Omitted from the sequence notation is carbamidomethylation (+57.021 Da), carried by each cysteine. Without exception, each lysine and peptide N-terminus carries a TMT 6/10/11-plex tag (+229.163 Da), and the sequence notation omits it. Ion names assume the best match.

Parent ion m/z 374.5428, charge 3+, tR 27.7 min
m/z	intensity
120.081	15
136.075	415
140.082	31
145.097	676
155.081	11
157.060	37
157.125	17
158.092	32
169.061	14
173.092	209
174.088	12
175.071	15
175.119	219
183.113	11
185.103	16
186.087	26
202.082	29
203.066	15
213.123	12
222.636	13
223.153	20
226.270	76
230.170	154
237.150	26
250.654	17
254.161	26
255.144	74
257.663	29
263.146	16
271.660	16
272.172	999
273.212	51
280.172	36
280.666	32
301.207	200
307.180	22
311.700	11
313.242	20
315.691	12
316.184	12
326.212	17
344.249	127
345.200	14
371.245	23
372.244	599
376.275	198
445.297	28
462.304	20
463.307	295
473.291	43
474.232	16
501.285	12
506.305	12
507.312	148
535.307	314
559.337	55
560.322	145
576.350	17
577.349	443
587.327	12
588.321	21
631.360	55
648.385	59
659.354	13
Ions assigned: 272.17 y2 | 372.24 b2 | 136.08 immonium Y | 535.31 b3 | 175.12 y1 | 301.21 b1 | 230.17 cleaved tag | 507.31 a3 | 344.25 a2 | 255.14 y2-NH3 | 648.39 b4 | 273.21 a1 | 158.09 y1-NH3 | 254.16 y2-H2O | 474.23 y4 | 203.07 SD internal | 175.07 SD-CO internal
Likeliest peptide: AAYLSDPR [firm]
Modifications: only the fixed ones | Chemical formula: C47[13C]4H81N12[15N]O15 | Calculated mass: 1120.6080 Da | Error: -1.2 ppm | Protein: DNA-dependent protein kinase catalytic subunit (PRKDC, P78527) | Position in protein: 3826-3833 | Observed mass: 1120.607 Da | Residues the ladder does not order: S5-D6

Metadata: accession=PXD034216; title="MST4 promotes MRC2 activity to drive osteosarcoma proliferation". The sample is from Homo sapiens. Recorded for this sample: strain: SaOS-2; material: osteosarcoma cells; tmt mix: MST4 overexpression and empty vector control, three replicates each. Protease used: trypsin. Instrument: Orbitrap Fusion, HCD.